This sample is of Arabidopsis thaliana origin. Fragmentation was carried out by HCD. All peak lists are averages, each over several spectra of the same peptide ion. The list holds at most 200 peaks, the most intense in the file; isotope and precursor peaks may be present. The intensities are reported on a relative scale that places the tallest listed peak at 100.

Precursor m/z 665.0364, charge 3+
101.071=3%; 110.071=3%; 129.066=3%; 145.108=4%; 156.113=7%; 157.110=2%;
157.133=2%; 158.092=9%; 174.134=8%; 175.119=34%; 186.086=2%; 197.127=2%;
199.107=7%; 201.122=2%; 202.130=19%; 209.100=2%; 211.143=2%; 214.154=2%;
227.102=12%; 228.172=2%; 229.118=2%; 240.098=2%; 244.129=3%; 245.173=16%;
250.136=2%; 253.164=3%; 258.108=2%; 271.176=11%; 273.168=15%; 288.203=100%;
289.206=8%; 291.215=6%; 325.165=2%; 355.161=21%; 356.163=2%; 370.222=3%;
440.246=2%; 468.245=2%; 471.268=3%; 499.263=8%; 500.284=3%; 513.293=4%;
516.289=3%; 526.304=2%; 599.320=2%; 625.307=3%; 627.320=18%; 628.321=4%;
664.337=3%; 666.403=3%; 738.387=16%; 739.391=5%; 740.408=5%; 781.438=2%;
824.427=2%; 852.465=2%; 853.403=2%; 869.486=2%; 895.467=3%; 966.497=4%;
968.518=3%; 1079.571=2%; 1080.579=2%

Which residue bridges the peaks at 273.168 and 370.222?
The peaks are 97.054 apart, matching proline (P) with residue mass 97.053.

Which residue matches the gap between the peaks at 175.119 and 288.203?
The residue matching the gap of 113.084 is leucine or isoleucine (L/I), residue mass 113.084.

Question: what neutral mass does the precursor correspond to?
M = (m/z − 1.00728) × 3 = 1992.087 Da.

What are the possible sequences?
[iTRAQ4plex]-GAPEQILDLANARPDLR
Est. probability: 0.99

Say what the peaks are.
101.071 is Q immonium, 145.108 is intact tag, 157.110 is y_1-H2O, 158.092 is y_1-NH3, 174.134 is a_1, 175.119 is y_1, 186.086 is internal AN, 199.107 is internal PE-CO, 201.122 is internal LD-CO, 202.130 is b_1, 227.102 is internal PE, 229.118 is internal LD, 240.098 is internal EQ-H2O, 245.173 is a_2, 258.108 is internal EQ, 271.176 is y_2-NH3, 273.168 is b_2, 288.203 is y_2, 289.206 is y_2 iso1, 355.161 is internal PEQ, 356.163 is internal PEQ iso1, 370.222 is b_3, 468.245 is internal PEQI, 471.268 is a_4, 499.263 is b_4, 500.284 is y_4, 513.293 is y_9^2, 599.320 is a_5, 627.320 is b_5, 628.321 is b_5 iso1, 740.408 is b_6, 824.427 is y_7-NH3, 852.465 is y_15-NH3^2, 895.467 is y_8-NH3, 968.518 is b_8

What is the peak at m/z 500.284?
The m/z 500.284 peak is y_4, meaning the last 4 residues (PDLR), charge 1+.